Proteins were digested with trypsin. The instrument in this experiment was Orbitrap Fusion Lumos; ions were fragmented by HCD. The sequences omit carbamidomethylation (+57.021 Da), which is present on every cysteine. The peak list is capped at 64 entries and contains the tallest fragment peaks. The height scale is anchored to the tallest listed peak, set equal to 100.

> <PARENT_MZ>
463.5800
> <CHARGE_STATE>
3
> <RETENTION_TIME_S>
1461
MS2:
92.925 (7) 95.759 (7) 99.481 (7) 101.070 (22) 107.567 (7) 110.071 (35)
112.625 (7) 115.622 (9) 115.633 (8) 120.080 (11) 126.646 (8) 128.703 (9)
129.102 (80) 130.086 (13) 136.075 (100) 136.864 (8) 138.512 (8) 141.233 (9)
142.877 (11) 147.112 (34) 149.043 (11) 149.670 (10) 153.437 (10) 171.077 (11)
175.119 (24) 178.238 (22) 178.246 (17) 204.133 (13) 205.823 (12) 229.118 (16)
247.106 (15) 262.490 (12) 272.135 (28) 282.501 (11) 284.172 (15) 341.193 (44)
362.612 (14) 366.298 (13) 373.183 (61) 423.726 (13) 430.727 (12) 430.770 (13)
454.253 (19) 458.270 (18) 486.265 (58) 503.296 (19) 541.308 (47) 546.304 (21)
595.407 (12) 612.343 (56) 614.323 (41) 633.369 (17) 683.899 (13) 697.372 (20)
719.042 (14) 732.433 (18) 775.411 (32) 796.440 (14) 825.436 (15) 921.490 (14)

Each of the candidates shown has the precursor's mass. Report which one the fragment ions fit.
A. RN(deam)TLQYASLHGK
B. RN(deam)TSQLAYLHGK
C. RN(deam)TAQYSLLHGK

RN(deam)TLQYASLHGK (A).

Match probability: 99%
Peaks accounted for: immonium Y (136.075) | y1-H2O (129.102) | b3 (373.183) | b4 (486.265) | y6 (612.343) | y5 (541.308) | y3 (341.193) | b5 (614.323) | immonium H (110.071) | y1 (147.112) | y7 (775.411) | b2 (272.135) | immonium Q (101.070) | a4 (458.270) | y2 (204.133) | y1-NH3 (130.086)